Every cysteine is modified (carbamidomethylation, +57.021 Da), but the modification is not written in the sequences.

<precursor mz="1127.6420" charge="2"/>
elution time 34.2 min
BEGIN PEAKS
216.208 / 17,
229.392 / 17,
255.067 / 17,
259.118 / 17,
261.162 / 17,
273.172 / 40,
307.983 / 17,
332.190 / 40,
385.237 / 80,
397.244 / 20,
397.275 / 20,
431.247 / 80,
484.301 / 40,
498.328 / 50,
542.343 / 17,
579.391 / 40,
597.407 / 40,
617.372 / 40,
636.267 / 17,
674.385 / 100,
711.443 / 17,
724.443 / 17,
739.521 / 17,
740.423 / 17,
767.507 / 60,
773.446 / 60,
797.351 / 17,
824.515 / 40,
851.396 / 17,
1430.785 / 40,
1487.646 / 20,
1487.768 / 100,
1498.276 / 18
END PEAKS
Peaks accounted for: 332.190 -> y3; 617.372 -> y6; 674.385 -> y7; 773.446 -> y8; 1430.785 -> y15; 1487.768 -> y16; 385.237 -> b4; 498.328 -> b5; 597.407 -> b6; 767.507 -> b8; 824.515 -> b9; 579.391 -> b6-H2O
Proposed peptide: TGLLLVGLGGNNGTTLVGSVVANK
Estimated confidence: fairly confident
Other contenders: none close
Mods: none; Calculated mass: 2253.2692 Da; Precursor mass error: +0.1 ppm; Bond coverage: 9 of 23; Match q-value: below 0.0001; Neutral mass: 2253.269 Da; Residues the ladder does not order: T1-L4, G7-L8, G10-L16, S19-V21, A22-K24

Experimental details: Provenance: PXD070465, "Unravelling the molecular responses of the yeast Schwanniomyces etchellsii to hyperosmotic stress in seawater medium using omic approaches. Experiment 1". Proteins were subjected to digestion with trypsin. Acquisition instrument: TripleTOF 6600+.